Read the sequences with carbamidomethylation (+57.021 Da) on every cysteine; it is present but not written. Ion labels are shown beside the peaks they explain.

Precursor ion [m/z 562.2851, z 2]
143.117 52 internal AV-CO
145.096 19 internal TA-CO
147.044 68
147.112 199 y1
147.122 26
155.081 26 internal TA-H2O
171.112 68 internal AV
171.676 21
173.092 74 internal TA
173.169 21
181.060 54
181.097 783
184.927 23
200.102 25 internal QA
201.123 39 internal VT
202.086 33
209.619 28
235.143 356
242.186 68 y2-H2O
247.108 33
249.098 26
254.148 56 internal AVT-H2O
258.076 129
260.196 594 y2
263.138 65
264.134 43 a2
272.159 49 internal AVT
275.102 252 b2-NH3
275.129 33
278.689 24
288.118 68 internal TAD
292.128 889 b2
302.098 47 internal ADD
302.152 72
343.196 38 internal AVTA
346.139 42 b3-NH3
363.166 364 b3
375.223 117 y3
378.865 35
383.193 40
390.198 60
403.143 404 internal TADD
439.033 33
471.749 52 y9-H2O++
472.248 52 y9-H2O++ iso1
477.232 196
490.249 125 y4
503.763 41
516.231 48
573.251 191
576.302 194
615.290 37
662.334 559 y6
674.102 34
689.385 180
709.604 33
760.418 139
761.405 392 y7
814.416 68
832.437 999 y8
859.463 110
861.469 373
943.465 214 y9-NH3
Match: YQAVTADDIK
Est. probability: 99%
Not ruled out: none
Chemical formula: C49H78N12O18
Calculated mass: 1122.5557 Da
Mass error: -0.1 ppm
Explained intensity: 62%
Bonds covered: 7 of 9
Source protein: Peptidase M16 (B9G79_13250, A0A1Z3NAJ0)
Protein positions: 432-441
Organism: Bdellovibrio bacteriovorus
Observed mass: 1122.556 Da
Probable co-eluting peptide: VYTAIVSGGEK (2+, m/z 562.30): b2 = 263.14, y4 = 390.20, y5 = 477.23, y7 = 689.39, y8 = 760.42, y9 = 861.47

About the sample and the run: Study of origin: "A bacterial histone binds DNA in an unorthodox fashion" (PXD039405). The sample: organism: Bdellovibrio bacteriovorus; material: cells; extract: whole cell extract; method: Q Exactive, HCD, 120 min gradient. For digestion, trypsin was used. Fragmentation technique: HCD.